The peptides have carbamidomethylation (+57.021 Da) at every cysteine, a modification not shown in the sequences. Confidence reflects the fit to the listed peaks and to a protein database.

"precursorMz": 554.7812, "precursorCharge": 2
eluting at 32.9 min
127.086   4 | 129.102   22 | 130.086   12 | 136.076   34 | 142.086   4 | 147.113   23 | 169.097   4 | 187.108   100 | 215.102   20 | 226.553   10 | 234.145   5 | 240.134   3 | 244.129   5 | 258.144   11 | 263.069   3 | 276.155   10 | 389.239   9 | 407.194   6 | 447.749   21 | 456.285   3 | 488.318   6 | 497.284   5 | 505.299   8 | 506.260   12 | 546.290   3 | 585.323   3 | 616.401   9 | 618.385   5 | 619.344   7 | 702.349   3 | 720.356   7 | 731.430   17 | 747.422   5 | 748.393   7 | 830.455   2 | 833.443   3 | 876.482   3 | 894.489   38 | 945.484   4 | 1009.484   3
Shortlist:
#1 VDM(ox)EIGTLSK, 99%
Elemental formula: C46H81N11O18S
Error: -0.3 ppm
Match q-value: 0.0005
Protein: 8-amino-7-ketopelargonate synthase (Ferpe_1636, H9UDV1)
Location: 234-243
Organism: Fervidobacterium pennivorans
Fragment assignments:
  187.108 a2
  147.113 y1
  129.102 y1-H2O
  215.102 b2
  130.086 y1-NH3
  505.299 y5
  747.422 y7
  618.385 y6
  234.145 y2
  945.484 y9-CH4SO
  1009.484 y9

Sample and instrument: Sample origin: Fervidobacterium pennivorans DSM 9078. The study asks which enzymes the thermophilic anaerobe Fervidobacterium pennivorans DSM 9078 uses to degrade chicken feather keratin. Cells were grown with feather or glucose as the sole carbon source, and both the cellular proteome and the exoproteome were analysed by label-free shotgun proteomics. Conditions of this sample: strain: DSM 9078; genome: CP003260. Protease: trypsin. Analysis was carried out on Orbitrap Exploris 480.